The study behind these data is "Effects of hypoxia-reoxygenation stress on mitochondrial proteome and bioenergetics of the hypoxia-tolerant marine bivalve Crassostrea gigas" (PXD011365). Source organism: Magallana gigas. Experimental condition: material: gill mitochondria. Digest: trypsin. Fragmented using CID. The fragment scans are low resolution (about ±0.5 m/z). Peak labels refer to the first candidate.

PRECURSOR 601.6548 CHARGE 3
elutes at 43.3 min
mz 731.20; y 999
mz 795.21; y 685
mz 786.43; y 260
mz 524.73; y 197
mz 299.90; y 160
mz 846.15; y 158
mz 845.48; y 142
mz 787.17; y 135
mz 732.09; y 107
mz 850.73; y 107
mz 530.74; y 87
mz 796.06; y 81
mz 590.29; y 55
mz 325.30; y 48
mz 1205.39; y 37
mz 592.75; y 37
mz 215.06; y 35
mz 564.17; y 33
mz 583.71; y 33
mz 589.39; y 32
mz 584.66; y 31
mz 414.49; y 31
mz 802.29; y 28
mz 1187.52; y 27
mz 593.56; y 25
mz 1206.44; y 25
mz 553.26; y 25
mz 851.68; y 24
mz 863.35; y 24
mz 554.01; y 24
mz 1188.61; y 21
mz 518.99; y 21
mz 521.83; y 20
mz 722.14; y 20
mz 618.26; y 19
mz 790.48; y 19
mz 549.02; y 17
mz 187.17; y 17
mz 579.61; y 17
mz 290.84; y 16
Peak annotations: 299.90 is y_5++, 524.73 is y_9++, 553.26 is y_10++ +G, 731.20 is y_13++ +PEE, 795.21 is y_14++ +Q, 530.74 is y_14+++, 845.48 is y_15++ +T, 564.17 is y_15+++, 215.06 is b_2 +IT, 1205.39 is b_11, 325.30 is b_3-H2O, 1187.52 is b_11-H2O, 187.17 is a_2, 1188.61 is b_11-H2O M+1, 1206.44 is b_11 M+1
Putative peptide: ITQPEEGATYDPLLKK (90%)
Elemental formula: C81H131N19O27 | Precursor error: -2.0 ppm | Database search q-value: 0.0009 | Observed mass: 1801.943 Da